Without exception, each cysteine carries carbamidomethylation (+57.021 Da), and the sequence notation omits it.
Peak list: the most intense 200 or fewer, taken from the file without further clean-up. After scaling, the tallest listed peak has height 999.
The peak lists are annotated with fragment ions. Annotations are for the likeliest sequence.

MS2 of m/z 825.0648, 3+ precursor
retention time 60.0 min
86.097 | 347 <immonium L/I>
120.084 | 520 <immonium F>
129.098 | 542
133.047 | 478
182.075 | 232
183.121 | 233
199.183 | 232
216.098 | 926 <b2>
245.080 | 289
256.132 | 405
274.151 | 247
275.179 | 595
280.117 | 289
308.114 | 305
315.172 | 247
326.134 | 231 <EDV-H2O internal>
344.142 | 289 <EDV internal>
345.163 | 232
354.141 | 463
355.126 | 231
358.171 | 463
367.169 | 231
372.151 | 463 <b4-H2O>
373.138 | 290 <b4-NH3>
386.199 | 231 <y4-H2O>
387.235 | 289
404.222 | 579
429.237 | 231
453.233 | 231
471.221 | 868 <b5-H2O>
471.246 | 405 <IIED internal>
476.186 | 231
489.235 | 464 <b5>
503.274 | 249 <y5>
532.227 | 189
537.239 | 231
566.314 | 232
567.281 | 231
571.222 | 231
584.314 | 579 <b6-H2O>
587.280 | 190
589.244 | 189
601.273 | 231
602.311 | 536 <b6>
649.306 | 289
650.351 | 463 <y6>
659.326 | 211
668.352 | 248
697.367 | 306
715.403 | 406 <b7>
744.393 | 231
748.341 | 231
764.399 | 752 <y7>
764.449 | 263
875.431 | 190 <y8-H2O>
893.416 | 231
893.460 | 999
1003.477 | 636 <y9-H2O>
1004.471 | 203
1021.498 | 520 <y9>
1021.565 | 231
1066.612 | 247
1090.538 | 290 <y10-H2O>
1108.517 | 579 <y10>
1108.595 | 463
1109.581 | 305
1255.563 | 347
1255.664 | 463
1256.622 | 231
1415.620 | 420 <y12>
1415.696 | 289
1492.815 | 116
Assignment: SQSSVIIEDVCFSQENFVEGAK
Certainty: 90%
Also possible: none
PTMs: only the fixed ones; Elemental formula: C106H165N27O39S; Precursor error: +10.0 ppm; Measured neutral mass: 2472.173 Da

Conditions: Peptides were generated by digestion with trypsin.